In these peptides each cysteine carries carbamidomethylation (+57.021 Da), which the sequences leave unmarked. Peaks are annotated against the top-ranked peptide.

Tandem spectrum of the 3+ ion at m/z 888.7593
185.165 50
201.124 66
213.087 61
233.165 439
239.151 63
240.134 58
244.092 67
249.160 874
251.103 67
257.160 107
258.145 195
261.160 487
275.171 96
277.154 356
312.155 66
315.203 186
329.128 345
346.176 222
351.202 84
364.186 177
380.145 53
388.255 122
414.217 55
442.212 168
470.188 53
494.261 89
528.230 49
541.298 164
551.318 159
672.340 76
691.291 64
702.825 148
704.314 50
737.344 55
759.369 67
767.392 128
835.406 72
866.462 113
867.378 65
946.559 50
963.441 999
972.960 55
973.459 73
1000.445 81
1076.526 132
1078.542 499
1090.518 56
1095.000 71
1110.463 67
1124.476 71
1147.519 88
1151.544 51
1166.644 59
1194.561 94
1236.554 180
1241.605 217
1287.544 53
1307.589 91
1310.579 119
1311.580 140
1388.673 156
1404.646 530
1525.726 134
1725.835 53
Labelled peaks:
275.171 → y2 +QK
388.255 → y3 +L
551.318 → y4 +Y
767.392 → y6 +SE
866.462 → y7 +V
1078.542 → y9 +PD
1241.605 → y10 +Y
1388.673 → y11 +F
1525.726 → y12 +H
972.960 → y16²⁺
1194.561 → y20²⁺
277.154 → b2 +IY
364.186 → b3 +S
257.160 → y2-H2O
258.145 → y2-NH3
346.176 → b3-H2O
759.369 → b7-H2O
249.160 → a2
312.155 → int(PDV)
380.145 → int(SEY)
528.230 → int(PDVSE)
691.291 → int(PDVSEY)
973.459 → y16²⁺ isotope
Putative peptide: IYSLNEGYAQHFYPDVSEYLQK
Conf.: 0.99
Next best: none
Molecular formula: C124H174N28O38
Calculated mass: 2663.2544 Da
Explained intensity: 41%
Bond coverage: 12 of 21
Protein: Fructose-1,6-bisphosphatase 1 (fbp1b, A0A8C4GRA8)
Position in protein: 209-230
Species: Dicentrarchus labrax

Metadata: The sample was taken from Dicentrarchus labrax. Recorded for this sample: material: liver; time: 85 days of feeding. Protein cleavage by trypsin. The instrument used was Q Exactive.